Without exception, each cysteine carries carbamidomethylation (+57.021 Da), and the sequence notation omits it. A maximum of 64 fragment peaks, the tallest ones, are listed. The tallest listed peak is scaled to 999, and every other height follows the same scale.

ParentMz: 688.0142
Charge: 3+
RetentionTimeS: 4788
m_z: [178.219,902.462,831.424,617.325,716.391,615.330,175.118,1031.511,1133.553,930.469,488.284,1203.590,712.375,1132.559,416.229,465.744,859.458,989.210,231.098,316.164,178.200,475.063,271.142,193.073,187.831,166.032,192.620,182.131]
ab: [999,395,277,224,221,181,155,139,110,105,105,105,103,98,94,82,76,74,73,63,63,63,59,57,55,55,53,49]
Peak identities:
y1 +R: 175.118
y4 +EAL: 488.284
y5 +E: 617.325
y6 +V: 716.391
y7 +D: 831.424
y8 +A: 902.462
y9 +E: 1031.511
y10 +T: 1132.559
y11 +A: 1203.590
b4: 615.330
b5 +P: 712.375
b6 +F: 859.458
b7 +A: 930.469
b7^2: 465.744
TE internal: 231.098
PFA internal: 316.164
y10 13C: 1133.553
Leading candidate: MK[GG]LQPFATEADVEEALR
Probability correct: 0.99
PTMs: a diglycine remnant of ubiquitin on K2
Formula: C89H144N24O30S
Theoretical neutral mass: 2061.0201 Da
Protein match: DNA replication licensing factor MCM5 (MCM5, P33992)
Taxon: Homo sapiens
Neutral mass: 2061.021 Da
Stretches of unproven order: M1-Q4, E14-L16

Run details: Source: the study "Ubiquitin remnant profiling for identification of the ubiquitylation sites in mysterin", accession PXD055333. The biological source of the sample is Homo sapiens. Sample details: strain: HEK293T; material: cells; extract: K-ε-GG ubiquitin remnant peptide enrichment. enzyme=trypsin. Measured on Orbitrap Fusion Lumos (HCD).